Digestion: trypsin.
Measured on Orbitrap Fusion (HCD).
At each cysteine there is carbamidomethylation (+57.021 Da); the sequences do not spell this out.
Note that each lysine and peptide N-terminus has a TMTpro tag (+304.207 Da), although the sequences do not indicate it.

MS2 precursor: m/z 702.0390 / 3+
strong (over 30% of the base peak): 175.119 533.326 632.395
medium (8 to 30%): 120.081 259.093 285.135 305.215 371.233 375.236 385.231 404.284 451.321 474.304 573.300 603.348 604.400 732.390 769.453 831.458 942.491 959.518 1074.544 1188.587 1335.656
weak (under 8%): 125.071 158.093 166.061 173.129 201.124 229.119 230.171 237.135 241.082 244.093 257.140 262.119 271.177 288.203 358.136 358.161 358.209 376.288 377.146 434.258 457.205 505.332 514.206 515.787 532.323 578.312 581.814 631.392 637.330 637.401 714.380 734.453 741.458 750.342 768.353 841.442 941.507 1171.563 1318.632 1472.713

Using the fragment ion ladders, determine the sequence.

Precursor m/z = 702.0390, charge = 3+, neutral mass = 2103.095 Da.

y ions read from the C-terminal end; the starting point is water plus a proton (19.018):
y1 175.119: +156.101 = R
y2 288.203: +113.084 = L/I
y3 375.236: +87.033 = S
y4 474.304: +99.068 = V
y5 603.348: +129.044 = E
y6 732.390: +129.042 = E
y7 831.458: +99.068 = V
y8 959.518: +128.060 = Q
y9 1074.544: +115.026 = D
y10 1188.587: +114.043 = N
y11 1335.656: +147.069 = F
y12 1472.713: +137.057 = H
Last y ion to MH+: 631.39 = a gap that this step does not resolve

b series | from N-terminus | start H+ (1.007):
b1 404.284: +403.277 = V with the terminal +304.21
b2 533.326: +129.042 = E
b3 632.395: +99.069 = V
b4 769.453: +137.058 = H

Match = VEVHFNDQVEEVSIR, mass (calc.) = 2103.092 Da. The masses do not tell L from I, so that choice is not read from the ladders.

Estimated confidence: firm
Annotation: 175.12 [y1], 288.20 [y2], 375.24 [y3], 474.30 [y4], 603.35 [y5], 732.39 [y6], 831.46 [y7], 959.52 [y8], 1074.54 [y9], 1188.59 [y10], 1335.66 [y11], 1472.71 [y12], 404.28 [b1], 533.33 [b2], 632.40 [b3], 769.45 [b4], 385.23 [b4++], 515.79 [b6++], 573.30 [b7++], 637.33 [b8++], 158.09 [y1-NH3], 271.18 [y2-NH3], 358.21 [y3-NH3], 714.38 [y6-H2O], 941.51 [y8-H2O], 942.49 [y8-NH3], 1171.56 [y10-NH3], 1318.63 [y11-NH3], 376.29 [a1], 505.33 [a2], 604.40 [a3], 741.46 [a4], 173.13 [internal SI-CO], 201.12 [internal SI], 229.12 [internal EV], 237.14 [internal VH], 241.08 [internal EE-H2O], 244.09 [internal DQ], 257.14 [internal HF-CO], 259.09 [internal EE], 262.12 [internal FN], 285.14 [internal HF], 358.14 [internal NDQ], 358.16 [internal VEE], 377.15 [internal FND], 457.21 [internal NDQV], 514.21 [internal HFND], 120.08 [imm. F], 305.22 [cleaved tag]